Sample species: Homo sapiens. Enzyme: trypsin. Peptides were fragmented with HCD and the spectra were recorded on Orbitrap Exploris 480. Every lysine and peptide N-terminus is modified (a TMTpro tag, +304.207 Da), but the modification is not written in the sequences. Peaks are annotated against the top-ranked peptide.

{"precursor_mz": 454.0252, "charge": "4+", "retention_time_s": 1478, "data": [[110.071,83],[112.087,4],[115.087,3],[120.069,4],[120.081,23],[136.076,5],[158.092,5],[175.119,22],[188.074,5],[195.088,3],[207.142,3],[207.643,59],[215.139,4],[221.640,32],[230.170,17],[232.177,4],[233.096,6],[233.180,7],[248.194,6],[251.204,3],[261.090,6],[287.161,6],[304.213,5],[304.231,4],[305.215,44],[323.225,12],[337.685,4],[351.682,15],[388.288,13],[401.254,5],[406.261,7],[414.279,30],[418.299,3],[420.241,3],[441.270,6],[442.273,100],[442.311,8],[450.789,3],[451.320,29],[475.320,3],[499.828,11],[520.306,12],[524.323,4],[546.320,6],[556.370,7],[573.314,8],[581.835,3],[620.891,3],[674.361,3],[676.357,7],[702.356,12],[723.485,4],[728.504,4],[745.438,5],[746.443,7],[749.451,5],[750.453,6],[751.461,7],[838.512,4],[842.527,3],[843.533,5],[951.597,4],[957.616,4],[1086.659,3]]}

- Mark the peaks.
  y1+: 451.32
y2++: 442.31
y3++: 499.83
y4++: 556.37
y5++: 620.89
b1+: 442.27
b1++: 221.64
b2+: 573.31
b2++: 287.16
b3+: 702.36
b3++: 351.68
a1+: 414.28
a3+: 674.36
internal ME-CO: 233.10
internal ME: 261.09
immonium H: 110.07
cleaved tag: 305.22

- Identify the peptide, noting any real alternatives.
  HMEIDKK
Confidence: confident

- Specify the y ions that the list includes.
  y1, y2, y3, y4 and y5.

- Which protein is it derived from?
  Zinc finger CCCH domain-containing protein 11A (ZC3H11A, O75152), residues 54 to 60 (not unique: other genes encoding it, 2).

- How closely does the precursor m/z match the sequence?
  The theoretical m/z is 454.0260, which gives an error of -1.8 ppm.

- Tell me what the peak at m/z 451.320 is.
  It is y1+ at m/z 451.320: the last residue (K), charge 1+.